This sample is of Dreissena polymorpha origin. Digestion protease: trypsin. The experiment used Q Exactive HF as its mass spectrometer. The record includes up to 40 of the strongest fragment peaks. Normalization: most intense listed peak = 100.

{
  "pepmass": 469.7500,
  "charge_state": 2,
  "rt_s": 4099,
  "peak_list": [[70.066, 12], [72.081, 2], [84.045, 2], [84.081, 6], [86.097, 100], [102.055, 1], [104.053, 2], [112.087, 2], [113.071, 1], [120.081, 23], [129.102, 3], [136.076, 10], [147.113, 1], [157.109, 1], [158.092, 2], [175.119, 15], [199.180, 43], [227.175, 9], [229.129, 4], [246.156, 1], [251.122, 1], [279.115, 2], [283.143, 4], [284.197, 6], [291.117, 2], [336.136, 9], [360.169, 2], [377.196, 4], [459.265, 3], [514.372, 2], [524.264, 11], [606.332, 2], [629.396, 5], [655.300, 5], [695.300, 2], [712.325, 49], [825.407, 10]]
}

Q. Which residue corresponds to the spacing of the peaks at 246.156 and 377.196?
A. The spacing comes out at 131.040. That corresponds to methionine (M), residue mass 131.040.

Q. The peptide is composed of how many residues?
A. 8 residues.

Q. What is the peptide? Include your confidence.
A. LLGMFMAR
ID confidence: 0.99

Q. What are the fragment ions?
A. 86.10 is Imm-L/I, 712.33 is y6, 199.18 is a2, 120.08 is Imm-F, 175.12 is y1, 524.26 is y4, 825.41 is y7, 227.18 is b2, 336.14 is int. GMF, 284.20 is b3, 655.30 is y5, 229.13 is y2-NH3, 377.20 is y3, 158.09 is y1-NH3, 360.17 is y3-NH3, 279.12 is int. MF, 104.05 is Imm-M, 112.09 is Imm-R-NH3, 695.30 is y6-NH3, 251.12 is int. MF-CO, 157.11 is y1-H2O, 246.16 is y2